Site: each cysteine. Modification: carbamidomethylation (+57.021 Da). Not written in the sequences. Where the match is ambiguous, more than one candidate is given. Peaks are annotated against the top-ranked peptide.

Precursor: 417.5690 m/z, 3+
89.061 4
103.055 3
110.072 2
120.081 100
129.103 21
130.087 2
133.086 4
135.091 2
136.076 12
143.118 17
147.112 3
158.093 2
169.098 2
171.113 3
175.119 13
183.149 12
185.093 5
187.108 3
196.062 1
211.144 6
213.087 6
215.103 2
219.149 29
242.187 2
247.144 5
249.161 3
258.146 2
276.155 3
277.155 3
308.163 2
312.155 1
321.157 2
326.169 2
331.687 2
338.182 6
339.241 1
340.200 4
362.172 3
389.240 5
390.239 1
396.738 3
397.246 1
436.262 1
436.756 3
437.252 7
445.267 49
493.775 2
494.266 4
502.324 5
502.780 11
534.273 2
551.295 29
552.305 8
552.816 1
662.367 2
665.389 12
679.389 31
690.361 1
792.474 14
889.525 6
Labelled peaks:
F immonium	120.081
y_7^2+	445.267
y_5	679.389
a_2	219.149
y_4	551.295
y_6	792.474
y_1	175.119
internal-PL-28	183.149
Y immonium	136.076
y_8^2+	502.780
y_3	437.252
y_7	889.525
internal-DP	213.087
internal-PL	211.144
y_2	338.182
internal-DP-28	185.093
b_2	247.144
y_5^2+	340.200
y_8-17^2+	494.266
y_6^2+	396.738
internal-VD-28	187.108
b_3	362.172
y_7-17^2+	436.756
internal-DPL	326.169
internal-VD	215.103
y_5-17	662.367
internal-LK	242.187
y_5-17^2+	331.687
y_2-17	321.157
y_1-17	158.093
y_4-17	534.273
y_8-18^2+	493.775
internal-PLK	339.241
internal-VDP	312.155
Peptide call: FVDPLKNVYR
Reliability: firm
PTMs: none
Calculated monoisotopic mass: 1249.6819 Da
Precursor error: +2.6 ppm
Share of listed intensity explained: 77%
Backbone bonds with an ion: 8 of 9
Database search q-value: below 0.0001
Protein match: Succinyl-diaminopimelate desuccinylase (dapE, A0A2S8IY13)
Measured neutral mass: 1249.685 Da

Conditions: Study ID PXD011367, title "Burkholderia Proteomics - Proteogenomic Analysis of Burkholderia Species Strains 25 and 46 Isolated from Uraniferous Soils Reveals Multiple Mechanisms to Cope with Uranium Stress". Sample: Burkholderia sp. H5.7(2011). The sample: strain: SRS-46; genome: SAMN08567954; material: cells; treatment: untreated (no uranium); dose: 0 µM uranium; time: 1 day; medium: 4 M medium with 0.04% yeast extract. Cleaved with trypsin. Mass spectrometer: Q Exactive.